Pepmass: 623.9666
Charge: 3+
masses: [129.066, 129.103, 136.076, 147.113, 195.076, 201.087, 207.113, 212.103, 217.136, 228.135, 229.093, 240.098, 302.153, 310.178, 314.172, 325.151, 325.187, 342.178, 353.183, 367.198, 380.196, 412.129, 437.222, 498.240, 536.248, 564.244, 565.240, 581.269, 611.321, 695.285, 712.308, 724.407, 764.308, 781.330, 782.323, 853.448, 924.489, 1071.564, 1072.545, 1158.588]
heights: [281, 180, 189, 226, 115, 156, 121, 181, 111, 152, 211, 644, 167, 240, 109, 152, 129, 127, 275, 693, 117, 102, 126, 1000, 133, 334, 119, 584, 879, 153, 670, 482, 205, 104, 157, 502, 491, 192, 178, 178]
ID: (pyro)-QQLNNMSFAEIIMGYK (99%)
Precursor error: -1.1 ppm; Bond coverage: 13 of 15; Source protein: Signal transducer and activator of transcription 3 (STAT3, P40763); Protein positions: 643-658; Protein's organism: Homo sapiens; Order not fixed by the main ion series: Q1-Q2
Peak assignments: 147.113 = y1+, 310.178 = y2+, 367.198 = y3+, 498.240 = y4+, 611.321 = y5+, 724.407 = y6+, 853.448 = y7+, 924.489 = y8+, 1071.564 = y9+, 1158.588 = y10+, 240.098 = b2+, 353.183 = b3+, 581.269 = b5+, 712.308 = b6+, 129.103 = y1-H2O+, 564.244 = b5-NH3+, 695.285 = b6-NH3+, 781.330 = b7-H2O+, 782.323 = b7-NH3+, 212.103 = a2+, 325.187 = a3+, 201.087 = internal-AE, 228.135 = internal-LN, 229.093 = internal-NN, 302.153 = internal-IMG, 314.172 = internal-AEI, 342.178 = internal-LNN, 136.076 = imm Y, 565.240 = b5-NH3+ isotope

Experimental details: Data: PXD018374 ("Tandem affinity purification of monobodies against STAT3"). Species sampled: Homo sapiens. Recorded on Q Exactive.